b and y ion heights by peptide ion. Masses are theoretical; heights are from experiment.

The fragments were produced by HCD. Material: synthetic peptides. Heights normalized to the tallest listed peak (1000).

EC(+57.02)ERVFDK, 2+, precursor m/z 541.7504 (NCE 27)
147.113 = 700 [y1]
262.140 = 480 [y2]
290.081 = 100 [b2]
332.692 = 30 [y5^2]
409.208 = 230 [y3]
419.123 = 30 [b3]
468.698 = 40 [b7^2]
477.229 = 460 [y7^2]
508.277 = 90 [y4]
575.224 = 90 [b4]
664.378 = 120 [y5]
793.420 = 250 [y6]
821.361 = 340 [b6]
936.388 = 1000 [b7]
953.451 = 70 [y7]

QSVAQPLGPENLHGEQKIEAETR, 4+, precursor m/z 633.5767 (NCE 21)
216.098 = 29 [b2]
386.203 = 57 [b4]
514.262 = 57 [b5]
584.295 = 57 [y15^3]
603.303 = 114 [y16^3]
673.348 = 1000 [y18^3]
716.034 = 57 [y19^3]
739.713 = 57 [y20^3]
772.736 = 57 [y21^3]
875.940 = 29 [y15^2]
904.450 = 114 [y16^2]
1009.519 = 29 [y18^2]

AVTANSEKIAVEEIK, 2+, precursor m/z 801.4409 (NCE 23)
147.113 = 210 [y1]
171.113 = 100 [b2]
260.197 = 460 [y2]
272.160 = 110 [b3]
343.198 = 40 [b4]
389.239 = 170 [y3]
457.241 = 70 [b5]
518.282 = 220 [y4]
544.273 = 30 [b6]
607.325 = 40 [b12^2]
617.350 = 80 [y5]
630.346 = 110 [y11^2]
665.864 = 180 [y12^2]
671.846 = 270 [b13^2]
673.315 = 40 [b7]
688.388 = 210 [y6]
716.388 = 1000 [y13^2]
728.388 = 100 [b14^2]
765.922 = 40 [y14^2]
914.494 = 190 [b9]
929.567 = 180 [y8]
985.531 = 90 [b10]
1058.609 = 90 [y9]
1145.641 = 150 [y10]
1213.642 = 130 [b12]
1259.684 = 160 [y11]
1330.721 = 40 [y12]
1342.685 = 290 [b13]
1431.769 = 70 [y13]
1455.769 = 100 [b14]

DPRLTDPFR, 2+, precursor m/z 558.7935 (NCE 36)
175.119 = 180 [y1]
419.240 = 1000 [y3]
501.280 = 810 [y8^2]
583.320 = 940 [b5]
635.315 = 20 [y5]
698.347 = 10 [b6]
748.399 = 60 [y6]